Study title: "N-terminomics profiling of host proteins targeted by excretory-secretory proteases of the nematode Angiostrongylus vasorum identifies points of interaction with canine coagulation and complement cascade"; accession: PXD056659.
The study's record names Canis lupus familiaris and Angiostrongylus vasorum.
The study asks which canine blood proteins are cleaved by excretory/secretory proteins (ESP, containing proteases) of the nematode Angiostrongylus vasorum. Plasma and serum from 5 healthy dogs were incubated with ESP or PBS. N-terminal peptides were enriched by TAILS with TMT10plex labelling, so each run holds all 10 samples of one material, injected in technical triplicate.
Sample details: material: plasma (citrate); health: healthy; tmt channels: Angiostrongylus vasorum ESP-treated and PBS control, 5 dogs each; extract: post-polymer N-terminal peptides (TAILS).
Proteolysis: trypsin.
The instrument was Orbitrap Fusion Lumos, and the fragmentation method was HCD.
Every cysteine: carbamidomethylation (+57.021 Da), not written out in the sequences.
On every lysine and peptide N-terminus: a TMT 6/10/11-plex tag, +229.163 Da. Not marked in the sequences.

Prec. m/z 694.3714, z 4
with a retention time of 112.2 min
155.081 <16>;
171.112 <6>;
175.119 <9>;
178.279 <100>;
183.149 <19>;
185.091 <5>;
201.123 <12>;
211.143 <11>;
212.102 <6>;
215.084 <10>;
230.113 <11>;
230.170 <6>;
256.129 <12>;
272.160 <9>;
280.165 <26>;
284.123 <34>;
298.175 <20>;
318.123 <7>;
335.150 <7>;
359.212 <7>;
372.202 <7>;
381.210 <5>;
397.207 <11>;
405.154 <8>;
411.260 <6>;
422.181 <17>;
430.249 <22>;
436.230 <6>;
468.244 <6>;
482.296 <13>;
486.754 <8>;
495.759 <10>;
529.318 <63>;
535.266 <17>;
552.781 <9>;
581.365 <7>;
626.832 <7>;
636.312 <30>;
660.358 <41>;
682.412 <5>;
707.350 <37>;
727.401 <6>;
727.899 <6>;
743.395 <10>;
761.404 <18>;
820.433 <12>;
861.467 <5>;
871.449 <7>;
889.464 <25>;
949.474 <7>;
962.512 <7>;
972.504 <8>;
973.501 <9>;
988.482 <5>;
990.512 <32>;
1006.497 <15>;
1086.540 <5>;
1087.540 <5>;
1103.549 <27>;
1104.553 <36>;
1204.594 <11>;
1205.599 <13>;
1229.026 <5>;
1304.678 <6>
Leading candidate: EAVMTQTPLSLAVTPGELATISCR [0.99]
Modified residues: only the fixed ones
Theoretical neutral mass: 2773.4557 Da
Mass error: +0.3 ppm
Cleavages seen: 18 of 23
Observed mass: 2773.456 Da
Specificity: one end was not made by the enzyme
Ion assignments:
ion	m/z
int. PG	155.081
int. AV	171.112
y1	175.119
int. PL-CO	183.149
int. LS	201.123
int. PL	211.143
int. TQ-H2O	212.102
int. TQ	230.113
whole tag	230.170
int. TPG	256.129
int. SLA	272.160
int. PLS-H2O	280.165
int. PGE	284.123
int. PLS	298.175
y2-NH3	318.123
y2	335.150
b1	359.212
int. PGEL	397.207
y3-NH3	405.154
int. PLSL	411.260
y3	422.181
b2	430.249
int. PGELA	468.244
int. PLSLA	482.296
b3	529.318
y4	535.266
int. PLSLAV	581.365
y5	636.312
b4	660.358
y6	707.350
b5-H2O	743.395
b5	761.404
y7	820.433
a6	861.467
b6-H2O	871.449
b6	889.464
y8	949.474
a7	962.512
b7-H2O	972.504
b7-H2O 13C	973.501
y9-H2O	988.482
b7	990.512
y9	1006.497
y10	1103.549
y10 13C	1104.553
y11	1204.594
y11 13C	1205.599